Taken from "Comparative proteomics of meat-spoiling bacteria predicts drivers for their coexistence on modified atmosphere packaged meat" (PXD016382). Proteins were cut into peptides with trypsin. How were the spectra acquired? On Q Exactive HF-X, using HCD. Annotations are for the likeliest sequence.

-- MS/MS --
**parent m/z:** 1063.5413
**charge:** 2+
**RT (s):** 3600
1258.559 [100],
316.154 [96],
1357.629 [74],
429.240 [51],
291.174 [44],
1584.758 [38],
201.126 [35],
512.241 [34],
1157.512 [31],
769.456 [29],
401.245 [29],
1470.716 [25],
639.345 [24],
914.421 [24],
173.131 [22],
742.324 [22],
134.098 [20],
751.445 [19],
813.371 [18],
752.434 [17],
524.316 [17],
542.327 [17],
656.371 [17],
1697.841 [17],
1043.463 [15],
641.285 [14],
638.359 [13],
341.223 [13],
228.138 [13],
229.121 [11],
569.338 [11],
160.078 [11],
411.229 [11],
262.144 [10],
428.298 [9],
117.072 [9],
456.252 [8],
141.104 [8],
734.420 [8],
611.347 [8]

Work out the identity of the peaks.
| m/z | ion |
|---|---|
| 262.144 | y2 |
| 512.241 | y4 |
| 641.285 | y5 |
| 813.371 | y7 |
| 914.421 | y8 |
| 1043.463 | y9 |
| 1157.512 | y10 |
| 1258.559 | y11 |
| 1357.629 | y12 |
| 1470.716 | y13 |
| 1584.758 | y14 |
| 1697.841 | y15 |
| 201.126 | b2 |
| 316.154 | b3 |
| 429.240 | b4 |
| 542.327 | b5 |
| 656.371 | b6 |
| 769.456 | b7 |
| 411.229 | b4-H2O |
| 524.316 | b5-H2O |
| 638.359 | b6-H2O |
| 639.345 | b6-NH3 |
| 751.445 | b7-H2O |
| 752.434 | b7-NH3 |
| 173.131 | a2 |
| 401.245 | a4 |
| 228.138 | int. LN |
| 229.121 | int. DI |
| 341.223 | int. ILN |
| 456.252 | int. DILN |

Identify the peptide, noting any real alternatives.
TVDILNLVTNETATESYDK
Certainty: 99%